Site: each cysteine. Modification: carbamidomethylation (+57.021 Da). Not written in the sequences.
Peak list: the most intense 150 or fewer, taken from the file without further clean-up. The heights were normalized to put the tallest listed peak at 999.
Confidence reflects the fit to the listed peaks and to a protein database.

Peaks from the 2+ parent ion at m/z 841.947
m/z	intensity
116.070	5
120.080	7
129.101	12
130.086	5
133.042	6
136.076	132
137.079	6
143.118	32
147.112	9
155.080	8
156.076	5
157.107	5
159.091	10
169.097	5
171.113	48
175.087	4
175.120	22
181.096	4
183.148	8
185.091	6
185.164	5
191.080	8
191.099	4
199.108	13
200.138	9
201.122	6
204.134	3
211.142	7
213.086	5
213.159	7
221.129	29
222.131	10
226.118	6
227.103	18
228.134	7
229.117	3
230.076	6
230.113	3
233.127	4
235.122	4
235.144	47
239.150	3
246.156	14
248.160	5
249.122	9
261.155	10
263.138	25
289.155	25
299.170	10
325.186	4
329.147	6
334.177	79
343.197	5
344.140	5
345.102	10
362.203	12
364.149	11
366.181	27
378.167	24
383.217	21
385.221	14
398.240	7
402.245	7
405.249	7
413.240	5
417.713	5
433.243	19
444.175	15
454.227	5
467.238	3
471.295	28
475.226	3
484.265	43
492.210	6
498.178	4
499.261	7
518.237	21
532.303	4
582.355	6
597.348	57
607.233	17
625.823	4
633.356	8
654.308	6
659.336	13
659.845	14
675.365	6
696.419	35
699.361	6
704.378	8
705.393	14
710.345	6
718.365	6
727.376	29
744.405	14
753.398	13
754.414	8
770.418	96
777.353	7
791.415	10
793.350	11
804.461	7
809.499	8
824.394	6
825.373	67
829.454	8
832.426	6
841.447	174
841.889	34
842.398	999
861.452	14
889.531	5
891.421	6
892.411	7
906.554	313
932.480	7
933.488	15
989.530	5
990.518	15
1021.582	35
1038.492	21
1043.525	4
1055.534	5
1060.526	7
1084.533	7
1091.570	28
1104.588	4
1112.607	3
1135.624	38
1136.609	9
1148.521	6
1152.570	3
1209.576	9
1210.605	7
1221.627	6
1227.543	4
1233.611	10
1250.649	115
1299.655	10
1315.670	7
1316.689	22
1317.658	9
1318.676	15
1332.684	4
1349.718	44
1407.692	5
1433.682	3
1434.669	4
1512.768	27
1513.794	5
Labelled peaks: 136.076: imm Y; 137.079: imm Y M+1; 143.118: a2; 157.107: y1-H2O; 171.113: b2; 175.120: y1; 185.091: internal DP-CO; 185.164: internal IV-CO; 213.086: internal DP; 213.159: internal IV; 230.076: internal DN; 235.144: internal VY-CO; 246.156: y2; 263.138: internal VY; 329.147: internal VDN; 334.177: b3; 345.102: internal DND; 378.167: internal YVD; 383.217: y3; 405.249: y7 2+; 433.243: b4; 444.175: internal VDND; 467.238: y4-NH3; 484.265: y4; 492.210: internal YVDN; 597.348: y5; 625.823: y11 2+; 675.365: y12 2+; 696.419: y6; 777.353: b7; 809.499: y7; 889.531: y8-NH3; 906.554: y8; 1021.582: y9; 1135.624: y10; 1233.611: y11-NH3; 1250.649: y11; 1332.684: y12-NH3; 1349.718: y12; 1512.768: y13
Sequence: AVYVDNDPIVLTHAR [confident, 99%]
PTMs: none
Intensity explained: 36%
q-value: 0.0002
Source protein: S-adenosyl methyltransferase (SRIMR7_02025, A0ABY3YSG7)
Position in protein: 102-116
Taxon: Streptomyces rimosus
Neutral mass: 1681.879 Da
Order taken from the database: A1-V2

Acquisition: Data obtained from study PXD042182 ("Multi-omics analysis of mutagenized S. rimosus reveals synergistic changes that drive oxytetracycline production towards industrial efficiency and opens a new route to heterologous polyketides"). Species of origin: Streptomyces rimosus subsp. rimosus. Sample conditions: material: cells. Proteins were subjected to digestion with trypsin. Acquisition instrument: Q Exactive HF. Charge deconvolution was applied to those fragments whose charge was readable.